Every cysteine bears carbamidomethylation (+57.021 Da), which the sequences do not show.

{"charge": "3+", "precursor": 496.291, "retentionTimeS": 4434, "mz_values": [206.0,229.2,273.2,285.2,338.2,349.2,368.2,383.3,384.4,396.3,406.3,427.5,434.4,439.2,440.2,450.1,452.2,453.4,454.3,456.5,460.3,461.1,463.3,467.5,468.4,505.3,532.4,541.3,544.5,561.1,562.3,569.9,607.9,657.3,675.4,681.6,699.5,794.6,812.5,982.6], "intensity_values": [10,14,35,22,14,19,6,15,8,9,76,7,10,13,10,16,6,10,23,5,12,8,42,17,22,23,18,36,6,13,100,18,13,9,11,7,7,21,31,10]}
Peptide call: NGTIISIILGVGSSR
Confidence in the match: high
Other contenders: none in contention
Formula: C64H115N19O21; Calculated mass: 1485.8515 Da; Bond coverage: 7 of 14; Observed mass: 1485.851 Da; Order taken from the database: N1-T3, I4-I7, S13-R15
Assigned peaks:
273.2 b3
338.2 y7 2+
349.2 y3
368.2 b4-H2O
406.3 y4
454.3 b9-H2O 2+
463.3 b9 2+
505.3 y5
532.4 b11-H2O 2+
541.3 b11 2+
561.1 b12-H2O 2+
562.3 y6
569.9 b12 2+
607.9 y12 2+
657.3 b14 2+ or y7-H2O
675.4 y7
681.6 b7-H2O
699.5 b7
812.5 b8
982.6 b10

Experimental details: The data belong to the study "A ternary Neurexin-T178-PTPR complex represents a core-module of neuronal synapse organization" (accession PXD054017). The study covers Mus musculus and Rattus norvegicus. Sample details: material: brain membrane fraction; treatment: control IgG affinity purification; method: Orbitrap Elite, CID top10. Digestion enzyme: trypsin. Peptides were fragmented with CID. Fragments were measured at unit resolution, so match them within 0.5 m/z.